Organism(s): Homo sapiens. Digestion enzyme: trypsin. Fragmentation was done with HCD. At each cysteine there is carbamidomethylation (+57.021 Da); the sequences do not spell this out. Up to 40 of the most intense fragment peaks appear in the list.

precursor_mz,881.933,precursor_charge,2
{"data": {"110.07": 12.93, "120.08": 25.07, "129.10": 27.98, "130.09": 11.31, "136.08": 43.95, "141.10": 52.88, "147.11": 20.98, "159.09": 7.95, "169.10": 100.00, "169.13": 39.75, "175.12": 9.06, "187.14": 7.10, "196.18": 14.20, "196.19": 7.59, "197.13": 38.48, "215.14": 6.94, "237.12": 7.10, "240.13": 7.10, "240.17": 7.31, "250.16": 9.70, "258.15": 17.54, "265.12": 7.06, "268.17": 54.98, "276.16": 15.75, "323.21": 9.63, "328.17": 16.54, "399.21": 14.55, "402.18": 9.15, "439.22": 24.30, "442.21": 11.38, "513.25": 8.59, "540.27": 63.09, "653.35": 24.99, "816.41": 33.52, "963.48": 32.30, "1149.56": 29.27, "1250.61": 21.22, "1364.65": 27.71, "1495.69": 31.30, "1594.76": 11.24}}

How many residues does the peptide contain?
It has 14 residues.

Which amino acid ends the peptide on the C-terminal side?
K = lysine.

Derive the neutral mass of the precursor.
Mass (neutral) 1761.851 Da, computed as (m/z − 1.00728) × 2.

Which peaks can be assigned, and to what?
147.11 → y1 +K
276.16 → y2 +E
439.22 → y3 +Y
540.27 → y4 +T
653.35 → y5 +I
816.41 → y6 +Y
963.48 → y7 +F
1149.56 → y8 +W
1250.61 → y9 +T
1364.65 → y10 +N
1495.69 → y11 +M
1594.76 → y12 +V
169.10 → b2 +AP
268.17 → b3 +V
399.21 → b4 +M
513.25 → b5 +N
129.10 → y1-H2O
130.09 → y1-NH3
258.15 → y2-H2O
250.16 → b3-H2O
141.10 → a2
240.17 → a3
169.13 → internal PV-CO
187.14 → internal IT-CO
197.13 → internal PV
215.14 → internal IT
237.12 → internal TY-CO
265.12 → internal TY
328.17 → internal PVM
402.18 → internal NTW
442.21 → internal PVMN
120.08 → F immonium
136.08 → Y immonium
159.09 → W immonium

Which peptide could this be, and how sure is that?
APVMNTWFYITYEK
Conf.: secure

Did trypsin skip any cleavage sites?
The peptide contains none.